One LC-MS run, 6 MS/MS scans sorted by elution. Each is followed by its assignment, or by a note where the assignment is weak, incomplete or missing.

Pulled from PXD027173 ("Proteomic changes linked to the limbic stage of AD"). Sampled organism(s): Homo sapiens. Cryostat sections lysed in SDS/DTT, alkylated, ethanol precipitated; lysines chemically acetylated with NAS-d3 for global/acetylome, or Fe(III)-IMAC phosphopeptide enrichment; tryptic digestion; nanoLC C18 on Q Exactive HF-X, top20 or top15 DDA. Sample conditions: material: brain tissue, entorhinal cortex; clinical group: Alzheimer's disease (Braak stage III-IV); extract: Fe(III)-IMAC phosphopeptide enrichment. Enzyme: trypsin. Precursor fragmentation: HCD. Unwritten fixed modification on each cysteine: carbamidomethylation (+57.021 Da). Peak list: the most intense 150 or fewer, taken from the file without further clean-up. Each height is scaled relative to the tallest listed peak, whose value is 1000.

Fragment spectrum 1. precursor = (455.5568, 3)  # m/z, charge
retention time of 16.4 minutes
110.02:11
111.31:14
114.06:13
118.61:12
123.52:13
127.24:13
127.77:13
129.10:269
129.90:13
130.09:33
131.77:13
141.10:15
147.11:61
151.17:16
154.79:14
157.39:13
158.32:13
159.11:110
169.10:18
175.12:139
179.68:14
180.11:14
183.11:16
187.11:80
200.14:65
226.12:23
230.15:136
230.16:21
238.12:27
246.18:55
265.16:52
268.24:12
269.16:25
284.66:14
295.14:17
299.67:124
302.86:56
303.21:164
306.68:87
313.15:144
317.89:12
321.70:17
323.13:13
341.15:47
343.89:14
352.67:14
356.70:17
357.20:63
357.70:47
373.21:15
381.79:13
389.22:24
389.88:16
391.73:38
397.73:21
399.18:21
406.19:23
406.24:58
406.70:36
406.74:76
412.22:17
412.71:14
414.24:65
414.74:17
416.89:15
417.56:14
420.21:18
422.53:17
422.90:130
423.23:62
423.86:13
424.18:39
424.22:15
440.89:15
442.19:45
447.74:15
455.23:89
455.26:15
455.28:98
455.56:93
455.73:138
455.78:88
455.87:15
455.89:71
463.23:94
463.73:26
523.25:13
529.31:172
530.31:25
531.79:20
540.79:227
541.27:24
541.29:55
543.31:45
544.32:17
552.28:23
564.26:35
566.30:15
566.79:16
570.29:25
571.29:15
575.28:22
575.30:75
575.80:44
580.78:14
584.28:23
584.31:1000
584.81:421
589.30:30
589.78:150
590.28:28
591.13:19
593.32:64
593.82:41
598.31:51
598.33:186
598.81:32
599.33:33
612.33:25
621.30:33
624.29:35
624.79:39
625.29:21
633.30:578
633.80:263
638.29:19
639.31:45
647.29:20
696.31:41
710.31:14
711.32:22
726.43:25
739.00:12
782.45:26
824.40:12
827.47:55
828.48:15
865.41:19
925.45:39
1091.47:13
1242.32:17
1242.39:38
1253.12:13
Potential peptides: no reliable match

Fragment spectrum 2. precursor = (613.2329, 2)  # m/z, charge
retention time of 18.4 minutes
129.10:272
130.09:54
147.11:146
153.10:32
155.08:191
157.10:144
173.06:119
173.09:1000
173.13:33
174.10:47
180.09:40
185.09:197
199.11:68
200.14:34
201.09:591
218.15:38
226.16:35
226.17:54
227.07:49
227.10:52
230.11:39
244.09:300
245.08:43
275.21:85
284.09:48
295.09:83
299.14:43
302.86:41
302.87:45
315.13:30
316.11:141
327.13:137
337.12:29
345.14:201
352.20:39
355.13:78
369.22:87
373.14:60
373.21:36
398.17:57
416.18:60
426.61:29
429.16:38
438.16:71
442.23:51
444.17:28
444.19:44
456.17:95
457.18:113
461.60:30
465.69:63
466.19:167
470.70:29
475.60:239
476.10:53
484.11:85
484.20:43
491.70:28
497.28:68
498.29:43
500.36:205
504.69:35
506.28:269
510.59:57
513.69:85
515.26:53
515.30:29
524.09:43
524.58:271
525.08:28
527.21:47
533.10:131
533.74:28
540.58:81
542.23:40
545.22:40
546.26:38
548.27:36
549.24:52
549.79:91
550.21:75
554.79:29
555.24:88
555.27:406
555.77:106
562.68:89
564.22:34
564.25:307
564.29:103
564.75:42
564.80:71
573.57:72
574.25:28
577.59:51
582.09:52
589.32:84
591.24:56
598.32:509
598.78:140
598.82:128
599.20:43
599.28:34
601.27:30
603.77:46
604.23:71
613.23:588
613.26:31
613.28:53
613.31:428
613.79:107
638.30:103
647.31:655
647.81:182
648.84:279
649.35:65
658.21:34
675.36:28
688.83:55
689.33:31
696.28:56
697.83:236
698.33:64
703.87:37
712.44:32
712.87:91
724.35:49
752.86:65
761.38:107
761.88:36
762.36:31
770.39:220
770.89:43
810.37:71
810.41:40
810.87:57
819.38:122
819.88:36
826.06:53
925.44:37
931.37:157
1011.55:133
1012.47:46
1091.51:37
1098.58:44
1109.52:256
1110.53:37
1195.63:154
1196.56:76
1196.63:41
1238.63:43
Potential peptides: no peptide assigned

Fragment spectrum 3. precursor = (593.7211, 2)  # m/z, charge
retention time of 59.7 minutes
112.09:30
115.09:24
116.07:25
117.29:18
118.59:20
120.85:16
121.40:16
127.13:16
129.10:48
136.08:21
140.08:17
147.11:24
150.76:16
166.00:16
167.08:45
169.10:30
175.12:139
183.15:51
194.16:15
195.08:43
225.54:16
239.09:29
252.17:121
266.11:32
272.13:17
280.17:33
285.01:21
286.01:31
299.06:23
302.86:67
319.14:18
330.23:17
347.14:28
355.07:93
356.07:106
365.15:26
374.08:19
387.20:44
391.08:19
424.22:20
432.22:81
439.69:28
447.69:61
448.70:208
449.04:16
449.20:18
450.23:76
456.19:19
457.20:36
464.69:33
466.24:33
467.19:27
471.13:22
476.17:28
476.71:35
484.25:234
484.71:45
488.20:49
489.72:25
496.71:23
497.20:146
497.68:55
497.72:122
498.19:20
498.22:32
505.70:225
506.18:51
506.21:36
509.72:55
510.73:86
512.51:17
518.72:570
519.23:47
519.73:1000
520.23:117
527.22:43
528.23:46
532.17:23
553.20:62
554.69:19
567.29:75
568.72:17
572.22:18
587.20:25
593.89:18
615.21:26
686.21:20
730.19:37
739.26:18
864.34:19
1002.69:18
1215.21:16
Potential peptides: unassigned

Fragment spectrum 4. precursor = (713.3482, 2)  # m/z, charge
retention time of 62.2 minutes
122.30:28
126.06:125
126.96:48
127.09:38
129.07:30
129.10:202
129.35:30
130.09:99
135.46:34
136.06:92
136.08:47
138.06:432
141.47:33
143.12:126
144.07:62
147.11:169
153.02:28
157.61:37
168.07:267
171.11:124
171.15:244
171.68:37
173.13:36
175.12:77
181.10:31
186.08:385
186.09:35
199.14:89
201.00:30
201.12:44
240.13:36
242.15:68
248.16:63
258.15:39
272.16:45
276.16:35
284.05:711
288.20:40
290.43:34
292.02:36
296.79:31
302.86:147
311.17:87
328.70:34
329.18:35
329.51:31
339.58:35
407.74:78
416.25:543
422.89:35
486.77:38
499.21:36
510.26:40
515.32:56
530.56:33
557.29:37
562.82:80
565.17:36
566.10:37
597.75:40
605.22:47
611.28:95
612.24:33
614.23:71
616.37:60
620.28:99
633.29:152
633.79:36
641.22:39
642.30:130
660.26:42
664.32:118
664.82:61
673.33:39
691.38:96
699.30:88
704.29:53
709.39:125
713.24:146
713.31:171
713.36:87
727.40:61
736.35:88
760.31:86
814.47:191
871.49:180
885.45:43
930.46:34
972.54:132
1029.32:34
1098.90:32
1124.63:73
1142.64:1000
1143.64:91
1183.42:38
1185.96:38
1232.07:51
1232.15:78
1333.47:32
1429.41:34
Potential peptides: no reliable match

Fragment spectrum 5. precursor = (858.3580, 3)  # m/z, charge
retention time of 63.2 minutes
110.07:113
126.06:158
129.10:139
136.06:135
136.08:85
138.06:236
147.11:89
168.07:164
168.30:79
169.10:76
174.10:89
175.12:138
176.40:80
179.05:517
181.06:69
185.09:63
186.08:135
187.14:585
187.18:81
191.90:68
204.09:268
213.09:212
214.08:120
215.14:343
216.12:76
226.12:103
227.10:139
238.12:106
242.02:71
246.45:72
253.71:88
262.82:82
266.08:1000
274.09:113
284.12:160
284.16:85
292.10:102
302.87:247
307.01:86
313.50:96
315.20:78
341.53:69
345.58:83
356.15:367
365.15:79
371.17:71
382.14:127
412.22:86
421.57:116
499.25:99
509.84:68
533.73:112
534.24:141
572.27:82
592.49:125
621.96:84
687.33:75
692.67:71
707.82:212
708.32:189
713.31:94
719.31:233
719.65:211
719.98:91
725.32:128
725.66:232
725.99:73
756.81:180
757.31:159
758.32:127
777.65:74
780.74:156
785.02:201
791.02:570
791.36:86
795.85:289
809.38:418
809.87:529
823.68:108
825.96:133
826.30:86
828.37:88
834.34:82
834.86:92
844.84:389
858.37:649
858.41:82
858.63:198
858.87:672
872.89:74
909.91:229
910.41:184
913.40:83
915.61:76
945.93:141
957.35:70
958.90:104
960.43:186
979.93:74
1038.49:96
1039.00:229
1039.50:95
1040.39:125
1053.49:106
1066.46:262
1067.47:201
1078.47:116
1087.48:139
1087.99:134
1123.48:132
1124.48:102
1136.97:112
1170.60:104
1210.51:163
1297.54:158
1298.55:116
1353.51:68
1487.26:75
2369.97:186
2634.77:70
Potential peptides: unidentified

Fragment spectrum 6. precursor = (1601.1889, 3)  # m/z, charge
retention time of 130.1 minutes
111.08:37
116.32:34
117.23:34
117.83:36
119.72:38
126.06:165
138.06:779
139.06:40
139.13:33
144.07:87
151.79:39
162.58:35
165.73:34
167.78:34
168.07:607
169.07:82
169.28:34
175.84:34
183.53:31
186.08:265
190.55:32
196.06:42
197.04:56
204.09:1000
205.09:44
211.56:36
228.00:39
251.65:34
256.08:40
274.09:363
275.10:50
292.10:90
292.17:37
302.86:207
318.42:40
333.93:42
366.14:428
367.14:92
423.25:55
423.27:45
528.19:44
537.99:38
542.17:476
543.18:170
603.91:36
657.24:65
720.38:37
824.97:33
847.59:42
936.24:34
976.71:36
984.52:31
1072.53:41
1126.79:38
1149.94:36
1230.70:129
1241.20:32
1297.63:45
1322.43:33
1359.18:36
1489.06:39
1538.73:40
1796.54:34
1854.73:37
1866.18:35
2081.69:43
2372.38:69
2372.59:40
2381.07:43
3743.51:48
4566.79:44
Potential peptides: unassigned